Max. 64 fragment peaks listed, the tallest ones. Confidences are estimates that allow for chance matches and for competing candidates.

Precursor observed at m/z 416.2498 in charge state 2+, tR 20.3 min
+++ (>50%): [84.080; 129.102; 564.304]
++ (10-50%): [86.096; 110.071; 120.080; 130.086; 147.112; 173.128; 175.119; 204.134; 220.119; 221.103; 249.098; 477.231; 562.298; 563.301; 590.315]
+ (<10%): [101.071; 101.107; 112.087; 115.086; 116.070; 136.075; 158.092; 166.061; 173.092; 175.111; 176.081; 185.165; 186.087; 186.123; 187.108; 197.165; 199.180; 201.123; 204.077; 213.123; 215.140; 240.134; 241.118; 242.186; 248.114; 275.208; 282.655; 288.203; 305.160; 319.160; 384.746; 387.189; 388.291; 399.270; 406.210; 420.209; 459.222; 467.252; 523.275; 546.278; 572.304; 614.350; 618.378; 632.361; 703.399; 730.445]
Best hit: KLIGTDGK 99%
PTMs: none; Calculated mass: 830.4862 Da; Intensity explained: 41%; Cleavages seen: 7 of 7; Precursor neutral mass: 830.485 Da; Specificity: one end was not made by the enzyme; Order not shown by the fragments: none
Peak assignments:
147.112	y1
204.134	y2
319.160	y3
420.209	y4
477.231	y5
590.315	y6
703.399	y7
242.186	b2
129.102	y1-H2O
130.086	y1-NH3
186.123	y2-H2O
187.108	y2-NH3
459.222	y5-H2O
572.304	y6-H2O
101.107	a1
84.080	immonium K-NH3
86.096	immonium L/I

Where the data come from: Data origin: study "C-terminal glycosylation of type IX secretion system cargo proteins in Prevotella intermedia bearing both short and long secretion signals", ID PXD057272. Sample species: Prevotella intermedia ATCC 25611 = DSM 20706. The sample: strain: ATCC 25611; medium: brain-heart infusion and tryptic soy broth with hemin, vitamin K and cysteine; time: 24 h growth. Proteins were cut into peptides with trypsin. Spectra were acquired on Orbitrap Fusion Lumos.